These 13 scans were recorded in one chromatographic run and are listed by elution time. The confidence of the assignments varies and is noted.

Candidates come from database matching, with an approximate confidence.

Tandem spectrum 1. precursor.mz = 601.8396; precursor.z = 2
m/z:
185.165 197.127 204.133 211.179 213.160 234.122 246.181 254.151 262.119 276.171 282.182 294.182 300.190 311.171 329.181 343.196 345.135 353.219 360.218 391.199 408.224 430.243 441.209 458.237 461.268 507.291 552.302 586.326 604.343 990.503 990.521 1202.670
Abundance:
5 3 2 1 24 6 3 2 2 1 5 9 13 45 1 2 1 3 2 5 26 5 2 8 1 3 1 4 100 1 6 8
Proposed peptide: VLSAADK[+57.0215]TNVK
Reliability: possible
Other candidates: VLSAAD[+57.0215]KTNVK (unlikely)
What each peak is (best match): y2+ at 246.181; y3+ at 360.218; y4+ at 461.268; y9+ at 990.521; y10++ at 552.302; b2+ at 213.160; b3+ at 300.190; y3-NH3+ at 343.196; y7-NH3++ at 408.224; b3-H2O+ at 282.182; b4-H2O+ at 353.219; a2+ at 185.165; prec+ at 1202.670

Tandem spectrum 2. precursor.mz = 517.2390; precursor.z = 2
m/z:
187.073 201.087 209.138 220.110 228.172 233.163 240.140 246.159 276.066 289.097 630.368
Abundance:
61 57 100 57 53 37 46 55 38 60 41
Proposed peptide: ADC[+57.0215]GAEALAR
Reliability: possible
What each peak is: y2+ at 246.159; y6+ at 630.368; b2+ at 187.073; internal C[+57.0215]GA at 289.097

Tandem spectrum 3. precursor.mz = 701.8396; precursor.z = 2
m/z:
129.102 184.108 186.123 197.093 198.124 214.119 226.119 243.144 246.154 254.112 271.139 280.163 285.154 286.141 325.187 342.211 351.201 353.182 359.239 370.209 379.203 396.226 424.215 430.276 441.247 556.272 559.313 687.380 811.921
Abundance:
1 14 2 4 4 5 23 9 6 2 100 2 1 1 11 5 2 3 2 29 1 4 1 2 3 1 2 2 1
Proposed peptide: [+57.0215]-VNVADC[+57.0215]GAEALAR
Reliability: likely
What each peak is: y2+ at 246.154; y3+ at 359.239; y4+ at 430.276; y5+ at 559.313; y7+ at 687.380; y8++ at 424.215; b2+ at 271.139; b3+ at 370.209; b4+ at 441.247; b5+ at 556.272; b2-NH3+ at 254.112; b3-NH3+ at 353.182; a1+ at 129.102; a2+ at 243.144; a3+ at 342.211; internal NV-CO at 186.123; internal NV at 214.119; internal NVA at 285.154; internal VAD at 286.141

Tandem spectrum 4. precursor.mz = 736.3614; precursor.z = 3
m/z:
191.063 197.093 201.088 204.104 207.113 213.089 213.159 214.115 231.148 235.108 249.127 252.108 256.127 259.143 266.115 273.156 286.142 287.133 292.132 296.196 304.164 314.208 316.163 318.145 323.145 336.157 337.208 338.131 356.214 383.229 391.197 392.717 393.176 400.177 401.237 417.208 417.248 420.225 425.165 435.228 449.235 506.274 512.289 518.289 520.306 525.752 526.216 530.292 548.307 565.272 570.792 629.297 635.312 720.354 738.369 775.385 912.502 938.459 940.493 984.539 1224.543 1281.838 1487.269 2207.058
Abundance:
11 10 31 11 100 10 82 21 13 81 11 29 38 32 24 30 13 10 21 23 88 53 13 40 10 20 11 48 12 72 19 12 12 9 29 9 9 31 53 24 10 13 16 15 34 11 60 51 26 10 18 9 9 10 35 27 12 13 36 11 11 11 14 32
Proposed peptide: [+57.0215]-GVFSKIGGHAEEYGAETLER
Reliability: unlikely
What each peak is: y2+ at 304.164; y3+ at 417.248; y4+ at 518.289; y7+ at 775.385; y8+ at 938.459; b2+ at 214.115; b9+ at 940.493; b10++ at 506.274; b11++ at 570.792; b12++ at 635.312; y2-NH3+ at 287.133; a9+ at 912.502; prec+ at 2207.058

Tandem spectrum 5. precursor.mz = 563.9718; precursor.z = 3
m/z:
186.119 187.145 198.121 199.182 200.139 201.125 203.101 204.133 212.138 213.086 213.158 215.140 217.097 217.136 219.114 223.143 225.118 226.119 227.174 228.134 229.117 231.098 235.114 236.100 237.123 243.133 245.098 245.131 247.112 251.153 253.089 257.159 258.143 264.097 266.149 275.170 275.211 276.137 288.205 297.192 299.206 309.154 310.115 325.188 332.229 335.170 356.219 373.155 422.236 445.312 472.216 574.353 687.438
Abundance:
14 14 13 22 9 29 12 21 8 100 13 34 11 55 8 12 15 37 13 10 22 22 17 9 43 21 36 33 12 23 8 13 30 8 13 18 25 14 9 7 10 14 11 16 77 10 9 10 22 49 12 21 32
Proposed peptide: M[+15.9949]PQVSTETLLEIGKK
Reliability: likely
Other candidates: MP[+15.9949]QVSTETLLEIGKK (unlikely)
What each peak is (best match): y2+ at 275.211; y3+ at 332.229; y4+ at 445.312; y5+ at 574.353; y6+ at 687.438; b2+ at 245.098; b3+ at 373.155; b4+ at 472.216; b3-CH4SO+ at 309.154; a2+ at 217.097; internal IGK at 299.206; internal PQV at 325.188; internal LLE at 356.219

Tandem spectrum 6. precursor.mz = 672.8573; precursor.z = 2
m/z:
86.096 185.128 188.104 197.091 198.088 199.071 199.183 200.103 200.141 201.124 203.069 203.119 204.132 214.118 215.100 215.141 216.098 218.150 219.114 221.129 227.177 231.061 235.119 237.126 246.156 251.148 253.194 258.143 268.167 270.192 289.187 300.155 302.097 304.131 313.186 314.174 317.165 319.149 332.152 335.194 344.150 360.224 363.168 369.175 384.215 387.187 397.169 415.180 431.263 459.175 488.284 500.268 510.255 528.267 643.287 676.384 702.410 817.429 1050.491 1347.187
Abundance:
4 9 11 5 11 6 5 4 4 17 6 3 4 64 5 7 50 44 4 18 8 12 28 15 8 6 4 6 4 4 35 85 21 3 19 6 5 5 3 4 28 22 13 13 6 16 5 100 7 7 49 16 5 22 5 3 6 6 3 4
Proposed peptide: LADN[+0.9840]LDTLGAAAAK
Reliability: confident
What each peak is: y2+ at 218.150; y3+ at 289.187; y4+ at 360.224; y5+ at 431.263; y6+ at 488.284; y8+ at 702.410; b2+ at 185.128; b3+ at 300.155; b4+ at 415.180; b5+ at 528.267; b6+ at 643.287; y2-H2O+ at 200.141; y2-NH3+ at 201.124; b4-H2O+ at 397.169; b5-H2O+ at 510.255; a4+ at 387.187; a5+ at 500.268; internal GAA at 200.103; internal AAA at 214.118; internal TL at 215.141; internal DN[+0.9840] at 231.061; internal ADN[+0.9840] at 302.097; internal LGAA at 313.186; internal DN[+0.9840]LD at 459.175; Imm-L/I at 86.096

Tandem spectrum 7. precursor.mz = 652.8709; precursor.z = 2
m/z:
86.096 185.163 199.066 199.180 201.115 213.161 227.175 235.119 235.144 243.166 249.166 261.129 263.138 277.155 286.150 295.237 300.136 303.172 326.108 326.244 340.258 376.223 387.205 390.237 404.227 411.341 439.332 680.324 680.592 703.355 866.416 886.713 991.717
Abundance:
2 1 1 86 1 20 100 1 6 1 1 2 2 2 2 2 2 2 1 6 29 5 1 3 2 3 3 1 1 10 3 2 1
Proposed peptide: LLIVYPW[+15.9949]TQR
Reliability: possible
Other candidates: LLIVYP[+15.9949]WTQR (unlikely)
What each peak is (best match): y2+ at 303.172; y3+ at 404.227; y5+ at 703.355; y6+ at 866.416; b2+ at 227.175; b3+ at 340.258; b4+ at 439.332; y2-NH3+ at 286.150; y3-NH3+ at 387.205; a2+ at 199.180; internal IV at 213.161; internal VY-CO at 235.144; internal VY at 263.138; internal PW[+15.9949] at 300.136; internal LIV at 326.244; internal IVY at 376.223; Imm-L/I at 86.096

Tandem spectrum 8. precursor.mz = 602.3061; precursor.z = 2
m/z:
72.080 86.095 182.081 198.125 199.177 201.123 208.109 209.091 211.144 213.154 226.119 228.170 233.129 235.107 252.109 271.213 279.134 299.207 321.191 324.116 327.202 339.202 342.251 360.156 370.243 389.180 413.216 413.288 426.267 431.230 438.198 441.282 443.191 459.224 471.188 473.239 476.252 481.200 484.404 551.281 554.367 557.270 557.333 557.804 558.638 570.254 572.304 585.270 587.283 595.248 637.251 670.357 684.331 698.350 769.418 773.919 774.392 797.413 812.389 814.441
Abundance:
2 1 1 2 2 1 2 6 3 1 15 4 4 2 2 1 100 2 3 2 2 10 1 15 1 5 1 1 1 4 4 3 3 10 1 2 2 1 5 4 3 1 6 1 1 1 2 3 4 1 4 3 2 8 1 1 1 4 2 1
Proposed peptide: IPQPDFVQPY
Reliability: confident
Protein match: Albumin (LOC106041911, A0A8B9EC57) | Specificity: one end was not made by the enzyme
What each peak is: y1+ at 182.081; y2+ at 279.134; b2+ at 211.144; b3+ at 339.202; b5+ at 551.281; b6+ at 698.350; b7+ at 797.413; y3-H2O+ at 389.180; b3-H2O+ at 321.191; a6+ at 670.357; a7+ at 769.418; internal PQ-CO at 198.125; internal PQ at 226.119; internal PDF at 360.156; internal PQPD at 438.198; internal PDFV at 459.224; internal PQPDF at 585.270; internal PDFVQ at 587.283; internal PQPDFV at 684.331; Imm-V at 72.080; Imm-L/I at 86.095

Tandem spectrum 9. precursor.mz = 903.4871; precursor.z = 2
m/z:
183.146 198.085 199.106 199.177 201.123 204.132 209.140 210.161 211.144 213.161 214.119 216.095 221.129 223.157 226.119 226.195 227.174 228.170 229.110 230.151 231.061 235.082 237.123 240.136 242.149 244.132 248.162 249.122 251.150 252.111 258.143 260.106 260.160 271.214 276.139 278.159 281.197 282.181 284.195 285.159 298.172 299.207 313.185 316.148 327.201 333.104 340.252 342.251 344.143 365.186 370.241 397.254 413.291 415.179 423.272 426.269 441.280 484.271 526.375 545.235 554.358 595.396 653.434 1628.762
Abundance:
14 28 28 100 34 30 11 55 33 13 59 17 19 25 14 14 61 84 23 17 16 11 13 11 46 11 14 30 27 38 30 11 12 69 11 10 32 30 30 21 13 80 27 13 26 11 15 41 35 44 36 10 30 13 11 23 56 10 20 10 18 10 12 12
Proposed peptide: KVAAALVEAVNHIDDIAG
Reliability: likely
What each peak is: y3+ at 260.160; b2+ at 228.170; b3+ at 299.207; b4+ at 370.241; b5+ at 441.280; b6+ at 554.358; b7+ at 653.434; y3-H2O+ at 242.149; b2-H2O+ at 210.161; b2-NH3+ at 211.144; b3-H2O+ at 281.197; b3-NH3+ at 282.181; b5-H2O+ at 423.272; a3+ at 271.214; a4+ at 342.251; internal AAA at 214.119; internal ALV at 284.195; internal VAAA at 313.185; internal AAAL at 327.201; internal IDD at 344.143; internal DDIA at 415.179

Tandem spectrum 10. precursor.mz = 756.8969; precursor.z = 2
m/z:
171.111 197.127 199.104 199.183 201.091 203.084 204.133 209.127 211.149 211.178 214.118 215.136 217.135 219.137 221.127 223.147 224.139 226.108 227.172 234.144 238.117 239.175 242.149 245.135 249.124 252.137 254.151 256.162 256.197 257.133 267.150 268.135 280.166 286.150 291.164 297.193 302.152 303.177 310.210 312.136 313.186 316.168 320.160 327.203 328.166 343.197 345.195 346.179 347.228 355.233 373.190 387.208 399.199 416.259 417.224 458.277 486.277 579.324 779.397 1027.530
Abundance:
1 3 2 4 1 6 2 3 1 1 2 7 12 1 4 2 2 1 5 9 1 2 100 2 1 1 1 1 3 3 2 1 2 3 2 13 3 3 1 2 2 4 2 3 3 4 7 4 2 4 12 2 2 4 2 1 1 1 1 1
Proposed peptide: AVAMITFAQ[+0.9840]YLQR
Reliability: confident
What each peak is: y2+ at 303.177; y3+ at 416.259; y4+ at 579.324; y6+ at 779.397; y8+ at 1027.530; b2+ at 171.111; b3+ at 242.149; b4+ at 373.190; b5+ at 486.277; y2-NH3+ at 286.150; b3-H2O+ at 224.139; a4+ at 345.195; a5+ at 458.277; internal IT-H2O at 197.127; internal AM at 203.084; internal IT at 215.136; internal TF-CO at 221.127; internal TF at 249.124; internal VAM at 302.152; internal AMI at 316.168; internal TFA at 320.160; internal MIT-H2O at 328.166; internal MIT at 346.179

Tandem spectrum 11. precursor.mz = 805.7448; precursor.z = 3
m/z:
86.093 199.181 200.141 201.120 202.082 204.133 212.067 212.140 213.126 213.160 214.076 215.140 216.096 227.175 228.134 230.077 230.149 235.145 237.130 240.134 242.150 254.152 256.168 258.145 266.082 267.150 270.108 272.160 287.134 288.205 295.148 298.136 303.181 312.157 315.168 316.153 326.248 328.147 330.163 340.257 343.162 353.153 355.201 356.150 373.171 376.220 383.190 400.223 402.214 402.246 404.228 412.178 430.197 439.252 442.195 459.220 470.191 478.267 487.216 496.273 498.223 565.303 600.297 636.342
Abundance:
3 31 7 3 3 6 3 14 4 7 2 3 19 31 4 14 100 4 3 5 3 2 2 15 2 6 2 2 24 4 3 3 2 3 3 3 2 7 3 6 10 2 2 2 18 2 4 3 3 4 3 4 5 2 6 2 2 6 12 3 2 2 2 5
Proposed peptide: [+57.0215]-SLDNISQALSELSNLHAYNLR
Reliability: possible
What each peak is: y2+ at 288.205; y3+ at 402.246; y4+ at 565.303; y5+ at 636.342; b2+ at 258.145; b3+ at 373.171; b4+ at 487.216; b5+ at 600.297; b2-H2O+ at 240.134; b4-NH3+ at 470.191; a2+ at 230.149; a4+ at 459.220; internal ALS at 272.160; internal SQA at 287.134; internal LSE-H2O at 312.157; internal NIS at 315.168; internal LSE at 330.163; internal LDN at 343.162; Imm-L/I at 86.093

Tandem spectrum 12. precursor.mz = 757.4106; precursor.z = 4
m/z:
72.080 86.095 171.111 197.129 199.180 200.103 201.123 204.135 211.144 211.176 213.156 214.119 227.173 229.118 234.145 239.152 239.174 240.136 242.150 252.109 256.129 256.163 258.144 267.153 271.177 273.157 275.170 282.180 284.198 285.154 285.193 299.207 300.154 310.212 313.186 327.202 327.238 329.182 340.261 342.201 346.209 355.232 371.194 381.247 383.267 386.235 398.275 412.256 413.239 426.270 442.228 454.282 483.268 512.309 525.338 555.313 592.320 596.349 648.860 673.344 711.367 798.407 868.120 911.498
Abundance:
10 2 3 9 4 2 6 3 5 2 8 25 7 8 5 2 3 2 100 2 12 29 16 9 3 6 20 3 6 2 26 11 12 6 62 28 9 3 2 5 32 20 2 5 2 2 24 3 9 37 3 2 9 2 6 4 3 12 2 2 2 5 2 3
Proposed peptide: VAAALVEAVNHIDDIAGALSK[+57.0215]LSDLHAQK
Reliability: possible
What each peak is: y2+ at 275.170; y3+ at 346.209; y4+ at 483.268; y5+ at 596.349; y6+ at 711.367; y7+ at 798.407; y8+ at 911.498; y10++ at 592.320; y11++ at 648.860; b2+ at 171.111; b3+ at 242.150; b4+ at 313.186; b5+ at 426.270; b6+ at 525.338; y2-NH3+ at 258.144; y3-NH3+ at 329.182; a4+ at 285.193; a5+ at 398.275; internal AQ at 200.103; internal LS at 201.123; internal VN at 214.119; internal VE at 229.118; internal NH at 252.109; internal AAL at 256.163; internal SK[+57.0215] at 273.157; internal ALV at 284.198; internal AVN at 285.154; internal K[+57.0215]L at 299.207; internal VEA at 300.154; internal AAAL at 327.202; internal LVE at 342.201; internal AALV at 355.232; internal LSK[+57.0215] at 386.235; internal ALVE at 413.239; Imm-V at 72.080; Imm-L/I at 86.095

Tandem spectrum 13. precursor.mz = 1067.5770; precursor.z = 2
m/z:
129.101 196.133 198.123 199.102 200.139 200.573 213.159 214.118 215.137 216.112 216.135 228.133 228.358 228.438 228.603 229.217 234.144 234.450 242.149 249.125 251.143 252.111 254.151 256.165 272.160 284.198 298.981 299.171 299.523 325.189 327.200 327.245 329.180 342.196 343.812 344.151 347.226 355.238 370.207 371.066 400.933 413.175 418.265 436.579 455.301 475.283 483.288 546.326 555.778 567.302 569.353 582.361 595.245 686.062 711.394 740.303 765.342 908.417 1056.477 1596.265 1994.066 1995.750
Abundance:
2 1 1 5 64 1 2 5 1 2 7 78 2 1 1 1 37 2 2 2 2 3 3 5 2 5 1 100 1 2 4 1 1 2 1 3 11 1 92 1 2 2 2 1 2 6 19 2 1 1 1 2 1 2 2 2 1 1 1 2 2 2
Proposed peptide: [+57.0215]-VAAALVEAVNHIDDIAGALSK
Reliability: likely
What each peak is: y2+ at 234.144; y3+ at 347.226; y4+ at 418.265; y5+ at 475.283; y6+ at 546.326; b2+ at 228.133; b3+ at 299.171; b4+ at 370.207; b5+ at 483.288; b6+ at 582.361; b7+ at 711.394; y2-H2O+ at 216.135; a1+ at 129.101; a2+ at 200.139; internal LV at 213.159; internal VN at 214.118; internal IAG at 242.149; internal ALS-H2O at 254.151; internal AAL at 256.165; internal ALS at 272.160; internal ALV at 284.198; internal AAAL at 327.200; internal GALS at 329.180

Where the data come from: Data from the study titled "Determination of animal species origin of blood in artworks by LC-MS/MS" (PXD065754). Recorded for this sample: extract: tryptic peptide digest. Digestion of the proteins employed trypsin. What were the spectra measured on? timsTOF HT.